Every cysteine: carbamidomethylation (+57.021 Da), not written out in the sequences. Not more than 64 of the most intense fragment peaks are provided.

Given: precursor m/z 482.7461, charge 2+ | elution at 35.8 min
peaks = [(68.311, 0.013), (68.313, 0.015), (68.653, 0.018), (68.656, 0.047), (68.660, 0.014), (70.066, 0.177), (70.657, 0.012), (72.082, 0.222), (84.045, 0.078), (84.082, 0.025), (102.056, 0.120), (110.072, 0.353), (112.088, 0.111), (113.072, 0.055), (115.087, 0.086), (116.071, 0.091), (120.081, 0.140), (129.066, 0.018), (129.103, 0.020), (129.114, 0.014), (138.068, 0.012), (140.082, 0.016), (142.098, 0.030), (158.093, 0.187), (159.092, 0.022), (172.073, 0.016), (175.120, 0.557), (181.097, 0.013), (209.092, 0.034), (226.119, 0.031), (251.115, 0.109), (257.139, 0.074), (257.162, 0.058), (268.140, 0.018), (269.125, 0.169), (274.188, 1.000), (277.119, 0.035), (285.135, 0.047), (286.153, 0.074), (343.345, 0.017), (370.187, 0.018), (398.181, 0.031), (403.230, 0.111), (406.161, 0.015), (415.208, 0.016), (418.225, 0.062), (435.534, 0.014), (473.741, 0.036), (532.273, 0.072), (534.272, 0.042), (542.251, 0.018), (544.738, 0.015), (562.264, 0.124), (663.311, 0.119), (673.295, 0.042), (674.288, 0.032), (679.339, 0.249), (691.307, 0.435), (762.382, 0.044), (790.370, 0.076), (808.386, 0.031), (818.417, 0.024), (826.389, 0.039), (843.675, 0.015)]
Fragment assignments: 175.120 [y1 +R], 274.188 [y2 +V], 403.230 [y3 +E], 532.273 [y4 +E], 679.339 [y5 +F], 418.225 [y6^2 +R], 286.153 [b2 +ER], 562.264 [b4 +FE], 691.307 [b5 +E], 790.370 [b6 +V], 158.093 [y1-NH3], 257.162 [y2-NH3], 818.417 [y6-NH3], 268.140 [b2-H2O], 269.125 [b2-NH3], 415.208 [b3-H2O], 673.295 [b5-H2O], 674.288 [b5-NH3], 102.056 [a1], 534.272 [a4], 663.311 [a5], 762.382 [a6], 473.741 [precursor-H2O^2], 277.119 [int(FE)], 406.161 [int(FEE)], 72.082 [immonium V], 84.045 [immonium E-H2O], 112.088 [immonium R-NH3], 120.081 [immonium F], 129.114 [immonium R]
Proposed sequence: ERFEEVR
Conf.: 99%
Formula: C41H65N13O14 | Precursor error: +0.3 ppm | Share of listed intensity explained: 73% | Backbone bonds with an ion: 6 of 6 | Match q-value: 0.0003 | Measured neutral mass: 963.478 Da

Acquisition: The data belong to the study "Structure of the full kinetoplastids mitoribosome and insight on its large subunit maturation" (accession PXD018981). The study's record names Leishmania tarentolae and Trypanosoma cruzi cruzi. Cryo-EM study of mitoribosomes purified from the kinetoplastid parasites Leishmania tarentolae and Trypanosoma cruzi. Proteomics of the purified mitoribosome samples identifies their protein composition. The two species are analysed separately, without a treatment comparison. Cleaved with trypsin. The data come from Q Exactive.